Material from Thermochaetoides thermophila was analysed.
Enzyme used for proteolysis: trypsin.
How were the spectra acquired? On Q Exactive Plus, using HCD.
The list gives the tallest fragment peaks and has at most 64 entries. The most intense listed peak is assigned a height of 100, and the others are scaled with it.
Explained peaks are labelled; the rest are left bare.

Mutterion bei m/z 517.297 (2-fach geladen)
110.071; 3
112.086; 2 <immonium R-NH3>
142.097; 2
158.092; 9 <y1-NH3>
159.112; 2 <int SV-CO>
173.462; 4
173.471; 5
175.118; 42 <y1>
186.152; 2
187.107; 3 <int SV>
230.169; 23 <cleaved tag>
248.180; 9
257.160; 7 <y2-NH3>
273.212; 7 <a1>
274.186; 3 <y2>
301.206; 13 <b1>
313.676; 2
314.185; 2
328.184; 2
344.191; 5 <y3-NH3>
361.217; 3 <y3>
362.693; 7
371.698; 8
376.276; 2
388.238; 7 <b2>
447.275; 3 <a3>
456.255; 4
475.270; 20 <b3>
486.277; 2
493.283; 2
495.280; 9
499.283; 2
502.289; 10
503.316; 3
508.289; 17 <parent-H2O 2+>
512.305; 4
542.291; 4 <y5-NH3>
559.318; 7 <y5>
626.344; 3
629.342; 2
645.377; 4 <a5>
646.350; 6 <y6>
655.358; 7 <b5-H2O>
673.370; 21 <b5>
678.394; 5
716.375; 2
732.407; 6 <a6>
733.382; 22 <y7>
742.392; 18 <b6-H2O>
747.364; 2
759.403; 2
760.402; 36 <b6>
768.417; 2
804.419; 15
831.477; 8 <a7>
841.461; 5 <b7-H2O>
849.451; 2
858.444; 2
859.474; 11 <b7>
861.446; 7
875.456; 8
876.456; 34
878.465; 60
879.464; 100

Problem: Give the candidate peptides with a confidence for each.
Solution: [TMT6plex]-ASSPTSVR
How sure: 99%
Likely also present: [TMT6plex]-APNNAAQAQPPSR, charge 3, m/z 517.61; its peaks: 456.255 -> y4, 512.305 -> b3, 626.344 -> b4, 768.417 -> b6